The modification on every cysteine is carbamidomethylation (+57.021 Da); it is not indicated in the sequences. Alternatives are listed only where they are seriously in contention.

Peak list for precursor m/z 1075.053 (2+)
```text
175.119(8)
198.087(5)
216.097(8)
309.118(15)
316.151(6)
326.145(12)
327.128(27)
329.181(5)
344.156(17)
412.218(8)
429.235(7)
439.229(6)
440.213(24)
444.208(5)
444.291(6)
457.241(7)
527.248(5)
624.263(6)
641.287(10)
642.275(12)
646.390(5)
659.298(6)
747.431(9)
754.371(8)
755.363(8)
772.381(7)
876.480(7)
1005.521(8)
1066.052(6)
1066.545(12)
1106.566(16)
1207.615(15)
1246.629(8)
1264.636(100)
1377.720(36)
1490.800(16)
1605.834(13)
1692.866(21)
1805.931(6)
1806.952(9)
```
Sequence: QSQLSDLIGTTEETTTGIVR
How sure: near certain
Mods: none; Calculated mass: 2148.0910 Da; Matched intensity: 93%; Bond coverage: 15 of 19; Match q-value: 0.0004
Peak assignments: 1264.64 = y12, 1377.72 = y13, 327.13 = b3-NH3, 440.21 = b4-NH3, 1692.87 = y16, 344.16 = b3, 1106.57 = y10, 1490.80 = y14, 1207.62 = y11, 1605.83 = y15, 326.15 = b3-H2O, 642.28 = b6-NH3, 1066.55 = precursor-NH3 2+, 641.29 = b6-H2O, 747.43 = y7, 1246.63 = y12-H2O, 216.10 = b2, 175.12 = y1, 754.37 = b7-H2O, 1005.52 = y9, 755.36 = b7-NH3, 772.38 = b7, 876.48 = y8, 457.24 = b4, 429.24 = internal LSDL, 444.29 = y4, 1805.93 = y17, 316.15 = internal LSD, 659.30 = b6, 439.23 = b4-H2O, 1066.05 = precursor-H2O 2+, 198.09 = b2-H2O, 527.25 = b5-NH3, 444.21 = internal QLSD, 646.39 = y6, 329.18 = internal SQL

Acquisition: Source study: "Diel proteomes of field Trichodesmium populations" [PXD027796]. Experimental condition: organism: Trichodesmium; material: colonies of mixed morphology; setting: open ocean surface, subtropical Atlantic; extract: SDS protein extract, tryptic digest. Proteins were subjected to digestion with trypsin. Note that the instrument was Q Exactive HF.